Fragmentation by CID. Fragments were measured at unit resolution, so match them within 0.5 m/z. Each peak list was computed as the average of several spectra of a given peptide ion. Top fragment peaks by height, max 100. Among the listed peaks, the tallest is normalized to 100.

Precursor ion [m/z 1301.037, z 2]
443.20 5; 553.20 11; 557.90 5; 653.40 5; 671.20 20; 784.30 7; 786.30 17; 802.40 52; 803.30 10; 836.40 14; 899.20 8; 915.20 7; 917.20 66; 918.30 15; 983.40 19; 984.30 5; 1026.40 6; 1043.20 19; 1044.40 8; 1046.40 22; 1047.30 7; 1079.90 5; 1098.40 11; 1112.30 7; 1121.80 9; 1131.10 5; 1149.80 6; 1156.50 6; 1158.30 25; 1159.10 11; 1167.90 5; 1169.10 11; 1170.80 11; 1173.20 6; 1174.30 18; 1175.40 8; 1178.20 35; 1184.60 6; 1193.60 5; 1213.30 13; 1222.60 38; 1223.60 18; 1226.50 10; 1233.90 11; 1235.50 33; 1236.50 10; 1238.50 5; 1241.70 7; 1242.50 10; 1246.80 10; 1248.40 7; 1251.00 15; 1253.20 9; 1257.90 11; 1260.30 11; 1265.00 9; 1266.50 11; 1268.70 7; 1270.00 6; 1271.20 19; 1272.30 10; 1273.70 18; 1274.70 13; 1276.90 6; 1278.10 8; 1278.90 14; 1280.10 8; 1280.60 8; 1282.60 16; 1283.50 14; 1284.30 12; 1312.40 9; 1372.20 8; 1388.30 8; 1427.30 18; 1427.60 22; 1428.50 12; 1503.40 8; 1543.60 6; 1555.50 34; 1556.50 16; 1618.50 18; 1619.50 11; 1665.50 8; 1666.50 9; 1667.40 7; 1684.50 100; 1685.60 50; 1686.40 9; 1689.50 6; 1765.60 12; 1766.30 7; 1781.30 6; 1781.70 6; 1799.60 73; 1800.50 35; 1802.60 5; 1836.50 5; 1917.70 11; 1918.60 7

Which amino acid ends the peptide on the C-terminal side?
That is leucine or isoleucine (L/I).

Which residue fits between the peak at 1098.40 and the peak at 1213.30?
That is a gap of 114.90, so it matches aspartate (D) (residue mass 115.03).

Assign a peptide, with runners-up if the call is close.
IFYEPDAFDDVDQEDPDDDLDI (0.99)

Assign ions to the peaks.
b(4) at 553.20, y(7)-H2O at 784.30, y(7) at 802.40, y(7) isotope at 803.30, b(7) at 836.40, y(8)-H2O at 899.20, y(8) at 917.20, y(8) isotope at 918.30, b(8) at 983.40, b(8) isotope at 984.30, y(9) at 1046.40, y(9) isotope at 1047.30, b(9) at 1098.40, y(10) at 1174.30, y(10) isotope at 1175.40, b(10) at 1213.30, b(11) at 1312.40, y(12) at 1388.30, b(12) at 1427.60, b(12) isotope at 1428.50, y(13) at 1503.40, b(13) at 1555.50, b(13) isotope at 1556.50, y(14) at 1618.50, y(14) isotope at 1619.50, b(14) at 1684.50, b(14) isotope at 1685.60, y(15) at 1765.60, b(15)-H2O at 1781.70, b(15) at 1799.60, b(15) isotope at 1800.50, y(16) at 1836.50

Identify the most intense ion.
m/z 1684.50 is labelled b(14), which refers to the first 14 residues (IFYEPDAFDDVDQE), charge 1+.

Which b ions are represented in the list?
b4, b7, b8, b9, b10, b11, b12, b13, b14 and b15.

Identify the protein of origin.
Elongator complex protein 5 (Elp5, Q6IUP3), residues 297 to 318.

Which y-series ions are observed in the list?
y7, y8, y9, y10, y12, y13, y14, y15 and y16.